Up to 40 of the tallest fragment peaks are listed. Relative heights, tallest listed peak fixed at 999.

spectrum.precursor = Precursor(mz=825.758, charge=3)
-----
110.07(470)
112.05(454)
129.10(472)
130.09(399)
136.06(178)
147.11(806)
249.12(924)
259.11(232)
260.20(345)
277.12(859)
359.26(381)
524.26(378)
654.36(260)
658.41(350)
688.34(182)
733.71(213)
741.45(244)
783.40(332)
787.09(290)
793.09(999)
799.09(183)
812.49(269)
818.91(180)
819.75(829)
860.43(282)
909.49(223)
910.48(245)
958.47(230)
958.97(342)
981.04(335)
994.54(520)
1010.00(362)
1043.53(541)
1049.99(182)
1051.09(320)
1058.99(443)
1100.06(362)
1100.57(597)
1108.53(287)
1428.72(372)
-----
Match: EFLGLATRPDAWAHAT[Phospho]ALDVLK
Reliability: 0.99
PTMs: phosphorylation on T16
Formula: C110H172N29O34P
Monoisotopic mass: 2474.2359 Da
Bonds covered: 11 of 21
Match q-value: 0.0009
From protein: Ion-translocating oxidoreductase complex subunit D (rnfD, Q9HYB7)
Residues: 157-178
Neutral mass: 2474.252 Da
Stretches of unproven order: E1-F2, G4-L5, A6-D10, A11-A13, A17-D19
Fragment matches:
-----
110.07(470) "imm H"
112.05(454) "unknown"
129.10(472) "y1-H2O"
130.09(399) "y1-NH3"
136.06(178) "unknown"
147.11(806) "y1"
249.12(924) "a2"
259.11(232) "b2-H2O"
260.20(345) "y2"
277.12(859) "b2"
359.26(381) "y3"
524.26(378) "y9^2"
654.36(260) "unknown"
658.41(350) "y6"
688.34(182) "y12^2"
733.71(213) "y20^3"
741.45(244) "y7-H3PO4"
783.40(332) "b14^2"
787.09(290) "unknown"
793.09(999) "prec-H3PO4^3"
799.09(183) "unknown"
812.49(269) "y8-H3PO4"
818.91(180) "b15^2"
819.75(829) "prec-H2O^3"
860.43(282) "b16-H3PO4^2"
909.49(223) "y17-H3PO4^2"
910.48(245) "unknown"
958.47(230) "y17^2"
958.97(342) "y17^2+i"
981.04(335) "unknown"
994.54(520) "y19-H3PO4^2"
1010.00(362) "b19-H3PO4^2"
1043.53(541) "y19^2"
1049.99(182) "b19-H2O^2"
1051.09(320) "unknown"
1058.99(443) "b19^2"
1100.06(362) "y20^2"
1100.57(597) "b10"
1108.53(287) "b20^2"
1428.72(372) "b13"
-----

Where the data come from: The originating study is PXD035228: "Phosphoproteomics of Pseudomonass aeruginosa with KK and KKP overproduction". Source organism: Pseudomonas aeruginosa PAO1. Experimental condition: strain: PAO1; genotype: overexpression of pfkA-pfkB-pfpC (KKP) from pHERD20T; treatment: L-arabinose induction; medium: LB with ampicillin. Enzyme: trypsin. Instrument used: Q Exactive HF. Fragmentation used: HCD.